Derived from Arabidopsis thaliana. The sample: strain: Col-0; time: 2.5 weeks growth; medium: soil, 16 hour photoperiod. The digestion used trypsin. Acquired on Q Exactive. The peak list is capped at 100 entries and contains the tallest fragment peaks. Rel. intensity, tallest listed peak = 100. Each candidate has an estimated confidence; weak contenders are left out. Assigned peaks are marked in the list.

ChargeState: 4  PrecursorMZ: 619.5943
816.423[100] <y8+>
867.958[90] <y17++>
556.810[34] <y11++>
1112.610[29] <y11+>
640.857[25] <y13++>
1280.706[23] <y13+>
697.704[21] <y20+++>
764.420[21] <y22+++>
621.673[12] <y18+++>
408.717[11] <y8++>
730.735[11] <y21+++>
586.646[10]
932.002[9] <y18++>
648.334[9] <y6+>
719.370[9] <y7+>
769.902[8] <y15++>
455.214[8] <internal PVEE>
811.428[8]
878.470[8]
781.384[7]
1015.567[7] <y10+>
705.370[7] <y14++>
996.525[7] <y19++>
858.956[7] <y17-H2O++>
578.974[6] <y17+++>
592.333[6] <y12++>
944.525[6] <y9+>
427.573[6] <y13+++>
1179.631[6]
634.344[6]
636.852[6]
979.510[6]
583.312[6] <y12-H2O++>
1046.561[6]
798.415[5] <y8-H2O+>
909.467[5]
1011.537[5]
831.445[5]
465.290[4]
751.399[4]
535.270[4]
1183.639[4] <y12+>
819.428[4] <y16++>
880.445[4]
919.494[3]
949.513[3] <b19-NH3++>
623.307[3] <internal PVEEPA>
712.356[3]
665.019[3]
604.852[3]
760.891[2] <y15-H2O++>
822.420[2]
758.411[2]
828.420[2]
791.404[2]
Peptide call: ALTVVEKPVEEPAPAKPASASLDR
Est. probability: 0.99
Alternatives: none
Mods: none
Error: +4.1 ppm
Stretches of unproven order: A1-L2, S19-R24